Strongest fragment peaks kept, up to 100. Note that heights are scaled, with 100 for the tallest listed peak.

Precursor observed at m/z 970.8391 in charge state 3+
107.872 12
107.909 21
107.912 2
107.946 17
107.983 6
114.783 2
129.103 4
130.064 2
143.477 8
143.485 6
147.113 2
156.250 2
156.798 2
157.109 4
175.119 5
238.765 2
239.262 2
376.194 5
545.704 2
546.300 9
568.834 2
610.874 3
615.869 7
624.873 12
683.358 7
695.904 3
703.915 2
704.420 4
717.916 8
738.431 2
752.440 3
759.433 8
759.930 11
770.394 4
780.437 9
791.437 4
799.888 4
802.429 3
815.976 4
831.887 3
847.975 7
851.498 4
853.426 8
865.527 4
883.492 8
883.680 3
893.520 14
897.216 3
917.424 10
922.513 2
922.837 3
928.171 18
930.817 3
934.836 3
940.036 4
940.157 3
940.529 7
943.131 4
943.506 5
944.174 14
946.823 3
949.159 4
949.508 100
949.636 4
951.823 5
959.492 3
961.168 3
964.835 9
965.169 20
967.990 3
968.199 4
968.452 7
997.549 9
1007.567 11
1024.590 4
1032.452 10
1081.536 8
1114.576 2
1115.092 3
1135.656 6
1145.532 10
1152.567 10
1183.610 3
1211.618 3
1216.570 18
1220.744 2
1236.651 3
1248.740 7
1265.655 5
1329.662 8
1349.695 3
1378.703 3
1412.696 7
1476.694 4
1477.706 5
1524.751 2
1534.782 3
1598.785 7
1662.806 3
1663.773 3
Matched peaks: y1-H2O (157.109), y1 (175.119), y3 (376.194), y5 (546.300), b11-H2O^2 (615.869), b11^2 (624.873), y6 (683.358), b12^2 (717.916), a7 (752.440), y7 (770.394), b7 (780.437), b13^2 (791.437), y14-CH4SO^2 (799.888), y14^2 (831.887), b14^2 (847.975), y8-CH4SO (853.426), a8 (865.527), b15^2 (883.492), b8 (893.520), y8 (917.424), b16^2 (940.036), p-CH4SO^3 (949.508), p-H2O^3 (964.835), p-NH3^3 (965.169), y9-CH4SO (968.452), b17^2 (997.549), b9 (1007.567), y9 (1032.452), y10-CH4SO (1081.536), b19^2 (1114.576), b10 (1135.656), y10 (1145.532), b21^2 (1211.618), y11 (1216.570), a11 (1220.744), b11 (1248.740), y12-CH4SO (1265.655), y12 (1329.662), y13-CH4SO (1412.696), y13 (1476.694), y13 M+1 (1477.706)
Possible peptides:
- RPIEANVINKLWM(+15.99)IALDM(+15.99)SHGINSR - 99%
Molecular formula: C126H208N38O37S2
Precursor mass error: -1.7 ppm
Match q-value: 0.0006
Source protein: Condensin complex subunit 1 (dpy-28, Q9U2M1)
Position in protein: 827-851
Species: Caenorhabditis elegans
Stretches of unproven order: R1-V7, N23-S24

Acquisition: Material from Caenorhabditis elegans was analysed. The study asks how the C. elegans dosage compensation condensin IDC is recruited to the X chromosomes and identifies SDC-3 as an adaptor binding the DPY-27 elbow. Purified recombinant condensin IDC subcomplexes and SDC-3 fragments were cross-linked with BS3 and analysed by cross-linking mass spectrometry to support cryo-EM structural modelling. Protease: trypsin. Spectra were acquired on Orbitrap Ascend.